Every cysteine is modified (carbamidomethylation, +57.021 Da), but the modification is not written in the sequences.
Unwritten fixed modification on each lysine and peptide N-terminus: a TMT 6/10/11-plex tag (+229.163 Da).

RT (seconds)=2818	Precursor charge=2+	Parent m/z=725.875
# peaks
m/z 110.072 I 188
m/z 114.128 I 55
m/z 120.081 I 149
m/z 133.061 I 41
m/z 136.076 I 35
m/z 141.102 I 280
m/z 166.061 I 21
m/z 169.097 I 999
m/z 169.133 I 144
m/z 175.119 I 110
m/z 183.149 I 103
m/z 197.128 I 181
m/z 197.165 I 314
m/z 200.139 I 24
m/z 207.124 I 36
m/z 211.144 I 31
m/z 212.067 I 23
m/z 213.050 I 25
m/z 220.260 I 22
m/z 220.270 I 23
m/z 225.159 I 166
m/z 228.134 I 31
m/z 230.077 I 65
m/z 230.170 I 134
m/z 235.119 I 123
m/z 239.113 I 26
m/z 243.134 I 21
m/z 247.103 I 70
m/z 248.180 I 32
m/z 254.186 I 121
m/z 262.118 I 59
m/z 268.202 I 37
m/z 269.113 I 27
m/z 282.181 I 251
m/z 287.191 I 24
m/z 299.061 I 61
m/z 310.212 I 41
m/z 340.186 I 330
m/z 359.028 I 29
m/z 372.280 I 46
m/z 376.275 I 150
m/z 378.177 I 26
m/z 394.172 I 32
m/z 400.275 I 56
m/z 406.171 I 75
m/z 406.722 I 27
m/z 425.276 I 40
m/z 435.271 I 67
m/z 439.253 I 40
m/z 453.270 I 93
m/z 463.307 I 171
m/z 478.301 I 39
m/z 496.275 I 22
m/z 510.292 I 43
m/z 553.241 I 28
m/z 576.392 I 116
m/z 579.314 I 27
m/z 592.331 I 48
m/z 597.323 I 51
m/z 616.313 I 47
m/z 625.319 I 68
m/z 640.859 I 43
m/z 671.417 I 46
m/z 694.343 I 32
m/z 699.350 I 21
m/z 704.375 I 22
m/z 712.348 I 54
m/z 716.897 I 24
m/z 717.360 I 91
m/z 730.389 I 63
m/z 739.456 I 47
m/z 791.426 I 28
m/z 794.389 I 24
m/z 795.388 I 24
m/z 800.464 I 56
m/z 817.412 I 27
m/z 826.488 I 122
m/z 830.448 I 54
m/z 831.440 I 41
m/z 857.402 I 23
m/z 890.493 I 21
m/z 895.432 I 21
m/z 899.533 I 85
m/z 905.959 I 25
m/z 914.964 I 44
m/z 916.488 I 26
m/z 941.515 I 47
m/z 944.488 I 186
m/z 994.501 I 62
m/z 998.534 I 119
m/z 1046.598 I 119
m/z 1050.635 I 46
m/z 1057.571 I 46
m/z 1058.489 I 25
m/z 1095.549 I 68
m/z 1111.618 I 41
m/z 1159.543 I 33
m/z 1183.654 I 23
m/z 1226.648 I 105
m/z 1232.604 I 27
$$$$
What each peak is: y1 133.06, y2 247.10, y3 394.17, b1 287.19, b4 616.31, b5 717.36, b6 830.45, b7 944.49, b8 1057.57, y2-NH3 230.08, y7-H2O 817.41, b5-H2O 699.35, a7 916.49, Imm-F 120.08, cleaved tag 230.17
Putative peptide: GDVDTLNIFNN
Chance of being right: 90%
Other candidates: none in contention
Formula: C60[13C]4H100N15[15N]O22; Theoretical neutral mass: 1449.7303 Da; Intensity explained: 13%; Backbone bonds with an ion: 8 of 10; Protein match: Amino acid ABC transporter substrate-binding protein (DQK91_17565, A0A6P1ZCS0); Specificity: one end was not made by the enzyme; Order not fixed by the main ion series: D2-D4

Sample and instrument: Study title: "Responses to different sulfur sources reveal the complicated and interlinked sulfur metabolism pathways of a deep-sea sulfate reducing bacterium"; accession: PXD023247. The sample originates from Oceanidesulfovibrio marinus. The sample: run type: fraction series; strain: CS1; material: cells. The protein sample was treated with trypsin for digestion. Fragmentation: HCD; instrument: Q Exactive Plus.